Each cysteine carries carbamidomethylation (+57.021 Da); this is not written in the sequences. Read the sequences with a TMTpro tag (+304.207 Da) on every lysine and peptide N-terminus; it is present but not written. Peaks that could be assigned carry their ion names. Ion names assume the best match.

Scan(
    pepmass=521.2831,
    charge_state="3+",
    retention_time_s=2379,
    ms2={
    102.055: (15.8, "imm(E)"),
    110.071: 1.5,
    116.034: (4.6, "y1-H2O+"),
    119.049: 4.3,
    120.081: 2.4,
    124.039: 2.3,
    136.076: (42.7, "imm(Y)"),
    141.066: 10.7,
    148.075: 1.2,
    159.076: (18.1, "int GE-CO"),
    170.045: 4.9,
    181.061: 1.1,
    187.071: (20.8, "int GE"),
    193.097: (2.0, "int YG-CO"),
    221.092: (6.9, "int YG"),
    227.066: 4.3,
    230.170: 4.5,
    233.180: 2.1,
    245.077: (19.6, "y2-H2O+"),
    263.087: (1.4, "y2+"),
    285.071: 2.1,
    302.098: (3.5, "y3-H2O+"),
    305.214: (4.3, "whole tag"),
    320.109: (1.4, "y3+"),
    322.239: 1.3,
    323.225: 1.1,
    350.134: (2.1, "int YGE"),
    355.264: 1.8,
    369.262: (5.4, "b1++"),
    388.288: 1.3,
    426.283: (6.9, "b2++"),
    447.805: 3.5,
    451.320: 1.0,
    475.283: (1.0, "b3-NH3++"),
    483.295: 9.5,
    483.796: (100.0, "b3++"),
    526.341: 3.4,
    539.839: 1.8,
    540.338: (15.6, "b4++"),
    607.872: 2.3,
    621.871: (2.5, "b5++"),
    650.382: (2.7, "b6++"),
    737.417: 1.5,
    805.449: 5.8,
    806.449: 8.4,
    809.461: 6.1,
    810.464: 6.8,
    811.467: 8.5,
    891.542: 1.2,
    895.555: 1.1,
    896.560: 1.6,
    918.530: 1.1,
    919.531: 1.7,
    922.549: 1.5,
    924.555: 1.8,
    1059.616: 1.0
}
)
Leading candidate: KNDIYGED
Confidence in the match: 0.99
PTMs: only the fixed ones
Explained intensity: 70%
Backbone bonds with an ion: 6 of 7
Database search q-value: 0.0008
Protein match: Rab GDP dissociation inhibitor beta (GDI2, P50395)
Species: Homo sapiens
Measured neutral mass: 1560.827 Da
Order not shown by the fragments: E7-D8

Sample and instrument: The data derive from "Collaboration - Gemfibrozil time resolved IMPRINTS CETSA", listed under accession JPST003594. Sample species: Homo sapiens. Conditions of this sample: strain: PC3; fraction: 7. The proteins had been digested by trypsin. Setup: Q Exactive, HCD.